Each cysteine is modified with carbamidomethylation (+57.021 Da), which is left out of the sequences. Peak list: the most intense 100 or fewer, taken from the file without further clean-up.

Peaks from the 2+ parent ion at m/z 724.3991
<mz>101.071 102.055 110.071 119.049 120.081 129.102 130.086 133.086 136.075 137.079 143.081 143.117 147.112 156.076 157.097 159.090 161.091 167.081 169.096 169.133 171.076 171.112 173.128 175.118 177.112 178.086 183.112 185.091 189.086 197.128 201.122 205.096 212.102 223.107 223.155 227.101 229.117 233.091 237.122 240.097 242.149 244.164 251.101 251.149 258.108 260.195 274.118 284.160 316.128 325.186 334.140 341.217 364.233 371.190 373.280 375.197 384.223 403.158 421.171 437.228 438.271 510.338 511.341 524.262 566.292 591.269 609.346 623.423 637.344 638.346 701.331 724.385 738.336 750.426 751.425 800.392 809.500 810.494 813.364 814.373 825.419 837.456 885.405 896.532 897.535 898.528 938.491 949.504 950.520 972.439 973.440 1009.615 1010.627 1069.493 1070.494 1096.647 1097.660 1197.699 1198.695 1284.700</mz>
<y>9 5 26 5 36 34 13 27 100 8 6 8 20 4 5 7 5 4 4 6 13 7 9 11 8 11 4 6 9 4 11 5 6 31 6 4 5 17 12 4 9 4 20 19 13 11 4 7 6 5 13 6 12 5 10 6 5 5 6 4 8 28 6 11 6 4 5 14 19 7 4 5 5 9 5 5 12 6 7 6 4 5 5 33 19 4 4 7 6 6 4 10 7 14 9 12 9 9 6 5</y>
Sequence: YSTSLSWIHLLK 99%
Formula: C69H106N16O18; Error: -2.4 ppm; Matched intensity: 57%; From protein: TBC1 domain family member 23 (TBC1D23, Q9NUY8); Position in protein: 122-133; Organism: Homo sapiens; Precursor neutral mass: 1446.784 Da
Ions assigned:
147.112: y1 +K
260.195: y2 +L
373.280: y3 +L
510.338: y4 +H
623.423: y5 +I
809.500: y6 +W
896.532: y7 +S
1009.615: y8 +L
1096.647: y9 +S
1197.699: y10 +T
251.101: b2 +YS
129.102: y1-H2O
130.086: y1-NH3
233.091: b2-H2O
334.140: b3-H2O
421.171: b4-H2O
223.107: a2
161.091: internal ST-CO
171.076: internal ST-H2O
173.128: internal SL-CO
183.112: internal SL-H2O
189.086: internal ST
201.122: internal SL
223.155: internal IH-CO
251.149: internal IH
274.118: internal SW
364.233: internal IHL
437.228: internal WIH
524.262: internal SWIH
110.071: immonium H
136.075: immonium Y
159.090: immonium W
137.079: immonium Y+i
511.341: y4+i
897.535: y7+i
1010.627: y8+i
1097.660: y9+i
1198.695: y10+i

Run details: The sample material stems from Homo sapiens. Recorded for this sample: run type: fraction series; strain: MHCC97H; material: cells; health: hepatocellular carcinoma; method: Q Exactive, data-dependent LC-MS/MS. These are HCD spectra.